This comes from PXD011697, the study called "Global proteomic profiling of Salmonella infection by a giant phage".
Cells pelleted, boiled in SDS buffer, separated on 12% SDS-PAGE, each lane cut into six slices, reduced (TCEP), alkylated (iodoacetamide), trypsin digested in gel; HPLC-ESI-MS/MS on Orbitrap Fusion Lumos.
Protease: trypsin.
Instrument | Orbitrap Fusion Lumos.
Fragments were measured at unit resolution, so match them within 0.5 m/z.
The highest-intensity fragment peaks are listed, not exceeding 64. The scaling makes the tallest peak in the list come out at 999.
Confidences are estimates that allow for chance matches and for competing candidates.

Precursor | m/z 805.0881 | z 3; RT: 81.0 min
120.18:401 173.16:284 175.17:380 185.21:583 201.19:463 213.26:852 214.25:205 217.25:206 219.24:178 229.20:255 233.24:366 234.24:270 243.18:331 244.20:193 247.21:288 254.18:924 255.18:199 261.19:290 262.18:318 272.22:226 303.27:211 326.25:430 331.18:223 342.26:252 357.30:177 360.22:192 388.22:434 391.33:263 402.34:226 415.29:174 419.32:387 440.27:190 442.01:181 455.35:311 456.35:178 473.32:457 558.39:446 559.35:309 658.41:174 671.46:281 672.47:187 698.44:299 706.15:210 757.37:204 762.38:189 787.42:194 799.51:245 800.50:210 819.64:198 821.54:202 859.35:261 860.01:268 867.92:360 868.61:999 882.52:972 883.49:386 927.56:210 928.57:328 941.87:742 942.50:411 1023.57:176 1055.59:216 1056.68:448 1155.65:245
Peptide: ATVFIFPDLNTGNTTYK(+57.02)AVQR (75%)
Observed mass: 2412.242 Da
Assigned peaks: 120.18 (imm(F)) | 173.16 (b2) | 175.17 (y1) | 254.18 (b3-H2O) | 272.22 (b3) | 303.27 (y2) | 402.34 (y3) | 419.32 (b4) | 455.35 (y4-H2O) | 473.32 (y4) | 658.41 (y5) | 762.38 (y13(2+)) | 799.51 (prec-H2O(3+)) | 819.64 (y14(2+)) | 821.54 (y6) | 867.92 (y15(2+)) | 941.87 (y16(2+)) | 1023.57 (y8)